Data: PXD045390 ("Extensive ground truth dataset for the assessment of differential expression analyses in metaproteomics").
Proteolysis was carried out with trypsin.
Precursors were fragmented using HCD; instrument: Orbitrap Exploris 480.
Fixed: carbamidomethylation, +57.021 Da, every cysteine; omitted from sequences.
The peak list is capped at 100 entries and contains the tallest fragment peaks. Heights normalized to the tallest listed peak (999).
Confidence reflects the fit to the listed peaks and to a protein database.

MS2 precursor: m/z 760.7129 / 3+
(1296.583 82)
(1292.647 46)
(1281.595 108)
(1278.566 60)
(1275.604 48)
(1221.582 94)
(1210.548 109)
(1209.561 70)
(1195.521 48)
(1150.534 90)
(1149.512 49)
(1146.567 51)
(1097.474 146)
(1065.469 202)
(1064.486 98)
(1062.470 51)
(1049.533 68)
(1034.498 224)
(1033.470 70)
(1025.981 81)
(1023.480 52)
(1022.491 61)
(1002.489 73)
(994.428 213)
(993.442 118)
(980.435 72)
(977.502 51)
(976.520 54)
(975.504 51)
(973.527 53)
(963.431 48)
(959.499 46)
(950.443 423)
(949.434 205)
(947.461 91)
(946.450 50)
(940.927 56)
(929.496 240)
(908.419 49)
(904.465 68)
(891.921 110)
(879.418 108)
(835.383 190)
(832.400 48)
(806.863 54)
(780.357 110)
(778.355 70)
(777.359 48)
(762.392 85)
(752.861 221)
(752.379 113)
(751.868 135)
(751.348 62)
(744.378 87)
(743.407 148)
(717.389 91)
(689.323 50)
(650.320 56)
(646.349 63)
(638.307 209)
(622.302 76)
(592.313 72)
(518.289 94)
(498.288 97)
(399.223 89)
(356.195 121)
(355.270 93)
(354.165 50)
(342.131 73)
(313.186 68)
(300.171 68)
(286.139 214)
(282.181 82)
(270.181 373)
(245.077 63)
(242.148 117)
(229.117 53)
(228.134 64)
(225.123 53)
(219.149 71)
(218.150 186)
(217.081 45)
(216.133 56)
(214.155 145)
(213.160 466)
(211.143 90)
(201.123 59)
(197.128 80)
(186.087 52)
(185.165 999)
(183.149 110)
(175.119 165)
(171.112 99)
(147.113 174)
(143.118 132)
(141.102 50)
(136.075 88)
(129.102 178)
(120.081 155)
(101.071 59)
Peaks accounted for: 185.165 (a2), 213.160 (b2), 950.443 (y9), 270.181 (b3), 1034.498 (y20++), 286.139 (internal-GID), 949.434 (y18++), 835.383 (y16++), 218.150 (y2), 129.102 (y1-H2O), 147.113 (y1), 780.357 (y7), 891.921 (y17++), 879.418 (y8), 498.288 (b5), 518.289 (y5), 399.223 (internal-IGID), 1296.583 (y12), 1025.981 (y20-NH3++), 1002.489 (y20-CH4SO++), 1209.561 (y11), 1049.533 (y10), 1278.566 (y12-H2O), 201.123 (y2-NH3), 940.927 (y18-NH3++), 806.863 (y15++), 1023.480 (b20-NH3++)
Best candidate: VIGIDLGTTNSCVAVM[+15.9949]DGKDAK
Certainty: 99%
Could also be: none found
Intensity explained: 43%
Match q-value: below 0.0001
Measured neutral mass: 2279.117 Da
Order not shown by the fragments: V1-I2, T8-N10, M16-D17, G18-D20